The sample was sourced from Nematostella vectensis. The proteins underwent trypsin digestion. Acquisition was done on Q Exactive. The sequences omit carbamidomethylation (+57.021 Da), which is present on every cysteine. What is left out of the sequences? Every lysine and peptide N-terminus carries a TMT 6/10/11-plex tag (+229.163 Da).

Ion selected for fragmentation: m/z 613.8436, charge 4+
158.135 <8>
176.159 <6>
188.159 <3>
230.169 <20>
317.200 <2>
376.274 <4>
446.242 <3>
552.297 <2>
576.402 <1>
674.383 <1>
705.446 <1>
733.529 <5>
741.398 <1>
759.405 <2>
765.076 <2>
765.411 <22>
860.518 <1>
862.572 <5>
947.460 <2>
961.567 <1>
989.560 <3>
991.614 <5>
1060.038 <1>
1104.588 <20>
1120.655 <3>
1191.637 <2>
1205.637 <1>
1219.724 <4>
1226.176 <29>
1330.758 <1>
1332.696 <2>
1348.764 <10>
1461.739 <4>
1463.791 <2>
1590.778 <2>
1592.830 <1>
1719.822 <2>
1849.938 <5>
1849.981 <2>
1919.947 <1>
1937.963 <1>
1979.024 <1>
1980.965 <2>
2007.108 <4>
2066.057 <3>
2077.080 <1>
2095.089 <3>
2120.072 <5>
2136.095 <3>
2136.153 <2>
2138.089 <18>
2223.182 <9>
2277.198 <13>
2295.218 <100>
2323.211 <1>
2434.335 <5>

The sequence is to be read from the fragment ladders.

For precursor m/z 613.8436 and charge 4+: neutral mass 2451.345 Da.

y series, read from the C-terminus, starting from water plus a proton (19.018):
y1 376.274: +357.256 = K(+229.16)
y2 733.529: +357.255 = K(+229.16)
y3 862.572: +129.043 = E
y4 991.614: +129.042 = E
y5 1120.655: +129.041 = E
y6 1219.724: +99.069 = V
y7 1348.764: +129.040 = E
y8 1463.791: +115.027 = D
y9 1592.830: +129.039 = E
y11 2007.108: +414.278 = maybe G + K(+229.16); order not shown
y12 2136.153: +129.045 = E
Last y -> MH+ (whole peptide): 316.20 = S with the terminal +229.16

b ladder, starting at 1.007 for a proton, read from the N-terminus:
b1 317.200: +316.193 = S with the terminal +229.16
b2 446.242: +129.042 = E
b4 860.518: +414.276 = maybe G + K(+229.16); order not shown
b5 989.560: +129.042 = E
b6 1104.588: +115.028 = D
b8 1332.696: +228.108 = maybe D + L/I, or E + V, or M + P; order not shown
b9 1461.739: +129.043 = E
b10 1590.778: +129.039 = E
b11 1719.822: +129.044 = E
b12 2077.080: +357.258 = K(+229.16)
Subtract the last b ion from the whole peptide (MH+, less water): 357.26 = K(+229.16)

Sequence with mass gaps: SE[414.276 Da]EDEVEEEKK.

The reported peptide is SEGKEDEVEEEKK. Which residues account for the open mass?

GK[+229.1629] accounts for the 414.276 gap (calc. 414.279).
Total: 2451.352 Da calculated, 2451.345 Da from the precursor.

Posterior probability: 0.99
Matched peaks: 230.169 (cleaved tag), 317.200 (b1), 376.274 (y1), 446.242 (b2), 733.529 (y2), 860.518 (b4), 862.572 (y3), 961.567 (a5), 989.560 (b5), 991.614 (y4), 1104.588 (b6), 1120.655 (y5), 1219.724 (y6), 1330.758 (y7-H2O), 1332.696 (b8), 1348.764 (y7), 1461.739 (b9), 1463.791 (y8), 1590.778 (b10), 1592.830 (y9), 1719.822 (b11), 2007.108 (y11), 2077.080 (b12), 2136.153 (y12)